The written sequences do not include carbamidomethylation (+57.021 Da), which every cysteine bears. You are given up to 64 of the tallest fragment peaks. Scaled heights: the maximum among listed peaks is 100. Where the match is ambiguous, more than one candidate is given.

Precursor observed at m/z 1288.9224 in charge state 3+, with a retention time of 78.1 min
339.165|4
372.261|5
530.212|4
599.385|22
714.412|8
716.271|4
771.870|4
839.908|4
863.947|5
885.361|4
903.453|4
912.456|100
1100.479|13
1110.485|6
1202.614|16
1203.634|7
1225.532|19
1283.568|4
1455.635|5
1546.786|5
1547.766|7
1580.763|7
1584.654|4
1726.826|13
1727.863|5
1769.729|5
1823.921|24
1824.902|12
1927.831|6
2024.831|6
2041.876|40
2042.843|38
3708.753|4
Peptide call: DLDENEVERPEEENASANPPSGIEEEAAEN[Deamidated]GVAKPK (probable, 90%)
Elemental formula: C159H250N44O68
Calculated mass: 3863.7457 Da
Precursor mass error: -0.1 ppm
Matched intensity: 65%
Bonds covered: 11 of 35
Protein match: Pre-mRNA 3'-end-processing factor FIP1 (Fip1l1, Q9D824)
Position in protein: 41-76
Organism: Mus musculus
Matched peaks: internal-PPSG 339.165; y_3 372.261; y_6 599.385; y_7 714.412; b_6 716.271; b_15^2+ 885.361; y_18-H2O^2+ 903.453; y_18^2+ 912.456; b_9 1100.479; b_12 1455.635; b_13 1584.654; y_17 1726.826; b_15 1769.729; y_18 1823.921; b_17 1927.831; b_18-NH3 2024.831; b_18 2041.876

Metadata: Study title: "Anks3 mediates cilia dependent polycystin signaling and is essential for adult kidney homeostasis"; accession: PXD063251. Sample origin: Mus musculus. Recorded for this sample: strain: Pkd1 flox/flox; Pax8rtTA; TetOCre; material: primary kidney cell culture; extract: anti-Anks3 immunoprecipitate, 75 kDa gel band. Proteins were cut into peptides with trypsin. MS/MS acquired on Q Exactive Plus.